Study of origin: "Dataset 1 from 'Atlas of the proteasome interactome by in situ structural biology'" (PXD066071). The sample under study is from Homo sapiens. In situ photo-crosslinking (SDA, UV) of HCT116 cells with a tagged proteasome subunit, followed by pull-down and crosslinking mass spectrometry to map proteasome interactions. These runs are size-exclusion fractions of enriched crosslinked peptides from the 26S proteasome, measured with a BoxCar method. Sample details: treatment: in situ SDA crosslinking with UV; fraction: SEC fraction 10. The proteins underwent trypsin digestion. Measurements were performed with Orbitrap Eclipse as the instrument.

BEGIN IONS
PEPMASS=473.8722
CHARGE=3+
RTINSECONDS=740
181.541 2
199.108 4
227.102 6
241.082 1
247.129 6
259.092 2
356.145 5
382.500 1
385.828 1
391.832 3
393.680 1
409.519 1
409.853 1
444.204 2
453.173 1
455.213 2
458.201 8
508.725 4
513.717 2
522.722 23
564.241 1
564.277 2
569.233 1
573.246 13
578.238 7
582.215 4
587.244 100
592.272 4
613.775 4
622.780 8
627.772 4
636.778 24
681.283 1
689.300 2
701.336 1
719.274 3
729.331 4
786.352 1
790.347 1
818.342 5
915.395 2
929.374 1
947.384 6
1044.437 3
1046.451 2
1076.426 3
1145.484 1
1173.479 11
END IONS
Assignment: PEEVHHGEEEVE
Reliability: 99%
PTMs: none
Formula: C59H86N16O25
Monoisotopic mass: 1418.5950 Da
Matched intensity: 79%
Bond coverage: 10 of 11
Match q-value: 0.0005
Measured neutral mass: 1418.595 Da
Termini: one end was not made by the enzyme
Matched peaks:
m/z 199.108: a2
m/z 227.102: b2
m/z 241.082: EE-18 internal
m/z 247.129: y2
m/z 259.092: EE internal
m/z 356.145: b3
m/z 393.680: b7^2+
m/z 453.173: HGEE internal
m/z 455.213: b4
m/z 458.201: b8^2+
m/z 513.717: b9-18^2+
m/z 522.722: b9^2+
m/z 564.277: a5
m/z 578.238: b10-18^2+
m/z 587.244: b10^2+
m/z 592.272: b5
m/z 627.772: b11-18^2+
m/z 636.778: b11^2+
m/z 701.336: a6
m/z 729.331: b6
m/z 786.352: b7
m/z 915.395: b8
m/z 947.384: y8-18
m/z 1044.437: b9
m/z 1046.451: y9-18
m/z 1145.484: a10
m/z 1173.479: b10